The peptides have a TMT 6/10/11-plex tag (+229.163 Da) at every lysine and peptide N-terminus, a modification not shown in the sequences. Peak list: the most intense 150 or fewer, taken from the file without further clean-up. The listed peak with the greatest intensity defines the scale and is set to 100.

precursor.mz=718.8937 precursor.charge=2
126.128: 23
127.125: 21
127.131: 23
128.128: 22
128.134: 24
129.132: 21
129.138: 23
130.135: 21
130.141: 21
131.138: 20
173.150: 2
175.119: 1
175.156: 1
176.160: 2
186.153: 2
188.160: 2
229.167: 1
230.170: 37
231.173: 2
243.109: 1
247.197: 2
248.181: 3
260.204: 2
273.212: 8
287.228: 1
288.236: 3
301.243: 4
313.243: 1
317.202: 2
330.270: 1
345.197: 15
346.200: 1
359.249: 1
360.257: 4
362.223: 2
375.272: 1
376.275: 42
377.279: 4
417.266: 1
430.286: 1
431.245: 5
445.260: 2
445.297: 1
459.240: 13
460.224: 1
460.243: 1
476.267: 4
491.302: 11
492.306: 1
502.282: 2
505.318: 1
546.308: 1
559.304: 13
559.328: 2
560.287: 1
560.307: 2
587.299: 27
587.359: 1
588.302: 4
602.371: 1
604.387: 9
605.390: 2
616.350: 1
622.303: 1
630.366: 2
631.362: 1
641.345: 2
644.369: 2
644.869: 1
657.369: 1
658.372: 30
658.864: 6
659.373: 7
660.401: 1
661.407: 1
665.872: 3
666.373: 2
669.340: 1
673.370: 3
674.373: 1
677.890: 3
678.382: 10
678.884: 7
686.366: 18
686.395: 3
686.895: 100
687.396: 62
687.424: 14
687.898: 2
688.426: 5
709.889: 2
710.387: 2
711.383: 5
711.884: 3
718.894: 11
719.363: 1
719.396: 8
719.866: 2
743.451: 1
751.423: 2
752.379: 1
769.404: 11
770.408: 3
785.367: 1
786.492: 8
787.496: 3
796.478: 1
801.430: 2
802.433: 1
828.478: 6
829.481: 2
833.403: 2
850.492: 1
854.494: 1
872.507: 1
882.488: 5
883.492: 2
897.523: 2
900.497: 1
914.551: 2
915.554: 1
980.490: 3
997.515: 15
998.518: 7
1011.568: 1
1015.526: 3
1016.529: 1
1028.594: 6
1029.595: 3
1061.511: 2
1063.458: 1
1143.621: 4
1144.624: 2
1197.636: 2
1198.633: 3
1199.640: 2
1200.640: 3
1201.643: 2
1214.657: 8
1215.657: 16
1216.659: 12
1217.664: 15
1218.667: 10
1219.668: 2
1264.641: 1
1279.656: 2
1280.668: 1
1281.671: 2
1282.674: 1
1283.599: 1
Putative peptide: DNQVM(ox)IDK
Confidence in the match: very strong, 99%
Not ruled out: n/a
Modifications: oxidation on M5
Formula: C55[13C]8H107N13[15N]2O20S
Monoisotopic mass: 1435.7747 Da
Bonds covered: 7 of 7
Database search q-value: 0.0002
Assignments:
376.275	y1
491.302	y2
604.387	y3
751.423	y4
850.492	y5
345.197	b1
459.240	b2
587.299	b3
686.366	b4
833.403	b5
1061.511	b7
359.249	y1-NH3
587.359	y3-NH3
687.424	y4-CH4SO
786.492	y5-CH4SO
914.551	y6-CH4SO
1028.594	y7-CH4SO
669.340	b4-NH3
769.404	b5-CH4SO
882.488	b6-CH4SO
997.515	b7-CH4SO
317.202	a1
431.245	a2
559.304	a3
658.372	a4
686.895	precursor-CH4SO++
709.889	precursor-H2O++
718.894	precursor++
230.170	tag ion
126.128	tag reporter
127.125	tag reporter
127.131	tag reporter
128.128	tag reporter
128.134	tag reporter
129.132	tag reporter
129.138	tag reporter
130.135	tag reporter
130.141	tag reporter
131.138	tag reporter
231.173	tag ion 13C
346.200	b1 13C
377.279	y1 13C
460.243	b2 13C
492.306	y2 13C
560.307	a3 13C
588.302	b3 13C
605.390	y3 13C
659.373	a4 13C
687.396	precursor-CH4SO++ 13C
687.898	precursor-CH4SO++ 13C2
688.426	y4-CH4SO 13C
710.387	precursor-H2O++ 13C
719.396	precursor++ 13C
770.408	b5-CH4SO 13C
787.496	y5-CH4SO 13C
883.492	b6-CH4SO 13C
915.554	y6-CH4SO 13C
998.518	b7-CH4SO 13C
1029.595	y7-CH4SO 13C

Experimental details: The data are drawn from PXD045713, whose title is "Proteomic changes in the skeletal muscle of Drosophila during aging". Organism(s): Drosophila melanogaster. Sample conditions: run type: fraction series; strain: w1118; material: thorax (skeletal muscle), male; mixed conditions: age 1 week and 8 weeks; fraction: 8. Digestion: trypsin. Setup: Orbitrap Fusion, HCD.